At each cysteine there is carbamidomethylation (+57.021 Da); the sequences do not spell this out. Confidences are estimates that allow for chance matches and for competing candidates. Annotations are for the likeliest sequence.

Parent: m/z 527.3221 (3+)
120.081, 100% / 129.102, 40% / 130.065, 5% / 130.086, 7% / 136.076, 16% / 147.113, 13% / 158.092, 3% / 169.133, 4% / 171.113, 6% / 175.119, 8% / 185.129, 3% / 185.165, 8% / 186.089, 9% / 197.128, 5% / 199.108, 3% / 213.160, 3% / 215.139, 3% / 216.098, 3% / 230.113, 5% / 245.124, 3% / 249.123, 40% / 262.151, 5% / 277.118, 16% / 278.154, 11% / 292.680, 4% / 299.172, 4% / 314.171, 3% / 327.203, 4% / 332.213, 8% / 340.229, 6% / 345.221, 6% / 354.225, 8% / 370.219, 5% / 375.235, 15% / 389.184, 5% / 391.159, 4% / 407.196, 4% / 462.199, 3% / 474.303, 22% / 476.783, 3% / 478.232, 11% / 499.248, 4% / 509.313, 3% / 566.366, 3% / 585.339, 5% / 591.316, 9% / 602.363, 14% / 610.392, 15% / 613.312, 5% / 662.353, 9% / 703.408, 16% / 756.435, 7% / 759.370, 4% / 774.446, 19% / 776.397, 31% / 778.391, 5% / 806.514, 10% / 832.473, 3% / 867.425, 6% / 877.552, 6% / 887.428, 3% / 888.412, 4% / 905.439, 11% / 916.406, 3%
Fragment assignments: y1 175.119, y2 262.151, y3 375.235, y4 474.303, y5 602.363, y6 703.408, y7 774.446, b2 171.113, b6 610.392, b7^2+ 354.225, b8 806.514, b9 877.552, y1-17 158.092, y2-17 245.124, y5-17 585.339, y5-18^2+ 292.680, y7-18 756.435, y9-18^2+ 476.783, b7-18^2+ 345.221, internal KPT 327.203
ID: LGLKPTPVATQVISR (secure)
Chemical formula: C71H126N20O20; Theoretical neutral mass: 1578.9457 Da; Precursor error: -0.8 ppm; Share of listed intensity explained: 28%; Protein match: Adenylosuccinate lyase (Ferpe_1988, H9UEU3); Residues: 202-216; Neutral mass: 1578.944 Da; Order not shown by the fragments: L1-G2, L3-T6

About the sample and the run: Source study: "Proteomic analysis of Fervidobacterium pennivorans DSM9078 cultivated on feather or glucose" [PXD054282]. The sample analysed here came from Fervidobacterium pennivorans DSM 9078. Peptides were generated by digestion with trypsin. Instrument of acquisition: Orbitrap Exploris 480.